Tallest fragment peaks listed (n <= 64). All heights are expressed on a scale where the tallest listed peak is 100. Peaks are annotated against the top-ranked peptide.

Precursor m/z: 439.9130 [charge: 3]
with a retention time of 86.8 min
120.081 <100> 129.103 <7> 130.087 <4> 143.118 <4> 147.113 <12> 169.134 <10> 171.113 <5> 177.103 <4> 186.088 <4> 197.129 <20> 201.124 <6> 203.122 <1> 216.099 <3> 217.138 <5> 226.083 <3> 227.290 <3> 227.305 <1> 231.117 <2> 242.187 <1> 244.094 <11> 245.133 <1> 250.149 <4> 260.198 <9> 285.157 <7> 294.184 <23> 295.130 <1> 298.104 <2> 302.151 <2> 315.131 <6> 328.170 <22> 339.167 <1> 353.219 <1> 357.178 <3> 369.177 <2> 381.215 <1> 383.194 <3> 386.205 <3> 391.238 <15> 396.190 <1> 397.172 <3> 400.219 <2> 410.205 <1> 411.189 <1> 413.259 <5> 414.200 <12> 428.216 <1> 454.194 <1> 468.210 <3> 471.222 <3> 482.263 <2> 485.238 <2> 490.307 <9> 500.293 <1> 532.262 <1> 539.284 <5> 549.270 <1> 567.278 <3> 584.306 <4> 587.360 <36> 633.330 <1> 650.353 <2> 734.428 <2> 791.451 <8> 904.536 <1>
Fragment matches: 147.113: y1 +K | 260.198: y2 +I | 391.238: y3 +M | 490.307: y4 +V | 587.360: y5 +P | 294.184: y5^2 | 734.428: y6 +F | 791.451: y7 +G | 904.536: y8 +I | 171.113: b2 +VA | 285.157: b3 +N | 414.200: b4 +E | 584.306: b6 +IG | 129.103: y1-H2O | 130.087: y1-NH3 | 242.187: y2-H2O | 396.190: b4-H2O | 397.172: b4-NH3 | 567.278: b6-NH3 | 143.118: a2 | 386.205: a4 | 169.134: int PV-CO | 186.088: int AN | 197.129: int PV | 203.122: int VM-CO | 216.099: int NE-CO | 217.138: int MI-CO | 226.083: int NE-H2O | 231.117: int VM | 244.094: int NE | 245.133: int MI | 302.151: int GFP | 315.131: int ANE | 328.170: int PVM | 339.167: int NEI-H2O | 357.178: int NEI | 428.216: int ANEI | 120.081: F immonium
Match: VANEIGFPVMIK
Estimated confidence: 0.99
Mods: none
Error: +0.7 ppm
Explained intensity: 85%
Cleavages seen: 10 of 11
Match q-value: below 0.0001
Measured neutral mass: 1316.717 Da
Residues the ladder does not order: V1-A2

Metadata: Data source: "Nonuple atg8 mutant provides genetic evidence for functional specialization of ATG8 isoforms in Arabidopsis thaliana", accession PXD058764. Derived from Arabidopsis thaliana. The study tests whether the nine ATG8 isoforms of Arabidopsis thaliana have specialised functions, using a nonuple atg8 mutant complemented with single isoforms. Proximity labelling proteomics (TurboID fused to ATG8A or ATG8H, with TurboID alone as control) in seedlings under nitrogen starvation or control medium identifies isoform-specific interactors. Sample details: strain: Col-0; material: seedlings, 7-day-old; extract: streptavidin pull-down of biotinylated proteins, on-bead trypsin digest. Proteins were proteolysed with trypsin. Fragmentation was carried out by HCD, with Orbitrap Exploris 480 as the instrument.